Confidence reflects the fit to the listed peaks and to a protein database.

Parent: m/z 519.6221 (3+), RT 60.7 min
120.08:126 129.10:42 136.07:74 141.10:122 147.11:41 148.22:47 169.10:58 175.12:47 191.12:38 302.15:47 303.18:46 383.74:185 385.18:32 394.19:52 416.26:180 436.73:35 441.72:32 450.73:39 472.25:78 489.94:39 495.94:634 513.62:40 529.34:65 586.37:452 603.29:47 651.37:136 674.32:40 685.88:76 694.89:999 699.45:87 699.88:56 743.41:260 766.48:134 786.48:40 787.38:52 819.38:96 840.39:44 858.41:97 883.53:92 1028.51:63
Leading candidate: APSFRDPSLGILQR
Estimated confidence: 0.99
Modifications: none
Calculated monoisotopic mass: 1555.8471 Da
Error: -1.7 ppm
Explained intensity: 78%
Backbone bonds with an ion: 11 of 13
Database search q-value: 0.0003
Neutral mass: 1555.844 Da
Peak assignments:
m/z 175.12: y1
m/z 303.18: y2
m/z 416.26: y3
m/z 529.34: y4
m/z 586.37: y5
m/z 699.45: y6
m/z 786.48: y7
m/z 883.53: y8
m/z 651.37: y11++
m/z 694.89: y12++
m/z 743.41: y13++
m/z 495.94: y13+++
m/z 169.10: b2
m/z 674.32: b6
m/z 858.41: b8
m/z 1028.51: b10
m/z 685.88: y12-H2O++
m/z 385.18: b4-H2O
m/z 840.39: b8-H2O
m/z 141.10: a2
m/z 513.62: parent-H2O+++
m/z 603.29: int(PSFRD)
m/z 120.08: imm(F)

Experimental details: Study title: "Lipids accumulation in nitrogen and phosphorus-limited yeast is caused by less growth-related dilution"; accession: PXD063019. The study's record names Yarrowia lipolytica and Rhodotorula toruloides. Sample details: strain: IFO0880; material: cells; method: label-free data-dependent acquisition, Orbitrap Fusion Lumos. Proteins were digested with trypsin. Spectra were acquired by HCD fragmentation.